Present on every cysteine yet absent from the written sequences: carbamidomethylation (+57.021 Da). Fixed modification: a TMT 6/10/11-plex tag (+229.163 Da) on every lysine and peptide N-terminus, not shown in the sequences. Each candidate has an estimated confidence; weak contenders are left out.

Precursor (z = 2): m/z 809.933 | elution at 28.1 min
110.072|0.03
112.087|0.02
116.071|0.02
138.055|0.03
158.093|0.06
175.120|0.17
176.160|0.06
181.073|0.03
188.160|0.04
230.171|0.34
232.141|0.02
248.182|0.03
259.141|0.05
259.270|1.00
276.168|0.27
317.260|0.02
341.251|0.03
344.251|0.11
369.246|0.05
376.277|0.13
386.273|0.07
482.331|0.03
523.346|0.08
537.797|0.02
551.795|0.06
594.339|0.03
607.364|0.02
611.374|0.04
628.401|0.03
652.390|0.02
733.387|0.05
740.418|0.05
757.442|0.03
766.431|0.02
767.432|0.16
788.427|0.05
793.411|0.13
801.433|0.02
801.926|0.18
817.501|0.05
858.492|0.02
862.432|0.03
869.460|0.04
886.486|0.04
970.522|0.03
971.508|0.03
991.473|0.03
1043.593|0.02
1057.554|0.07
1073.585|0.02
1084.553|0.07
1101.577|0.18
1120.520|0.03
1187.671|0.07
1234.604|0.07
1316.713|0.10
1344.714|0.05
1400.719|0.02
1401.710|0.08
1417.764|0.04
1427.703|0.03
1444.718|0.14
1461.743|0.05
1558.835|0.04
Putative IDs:
1. RIEEETNLETR, high, 99%
Modified residues: only the fixed ones; Formula: C64[13C]4H116N19[15N]O25; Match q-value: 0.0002; Protein: ATP-dependent 6-phosphofructokinase (pfkA, O34529); Location: 233-243; Protein's organism: Bacillus subtilis; Observed mass: 1617.851 Da
Assigned peaks: 175.120 is y1 | 276.168 is y2 | 733.387 is y6 | 862.432 is y7 | 991.473 is y8 | 1120.520 is y9 | 386.273 is b1 | 628.401 is b3 | 757.442 is b4 | 886.486 is b5 | 1101.577 is b7 | 158.093 is y1-NH3 | 259.141 is y2-NH3 | 482.331 is b2-NH3 | 611.374 is b3-NH3 | 740.418 is b4-NH3 | 869.460 is b5-NH3 | 1084.553 is b7-NH3 | 858.492 is a5 | 1073.585 is a7 | 112.087 is immonium R-NH3 | 230.171 is cleaved tag

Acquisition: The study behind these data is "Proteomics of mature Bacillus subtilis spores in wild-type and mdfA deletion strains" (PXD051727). Sample organism: Bacillus subtilis PY79. Experimental condition: strain: PY79; material: mature spores; extract: high pH reversed-phase peptide fraction; fraction: 1. Digestion of the proteins employed trypsin. Instrument used: Orbitrap Fusion.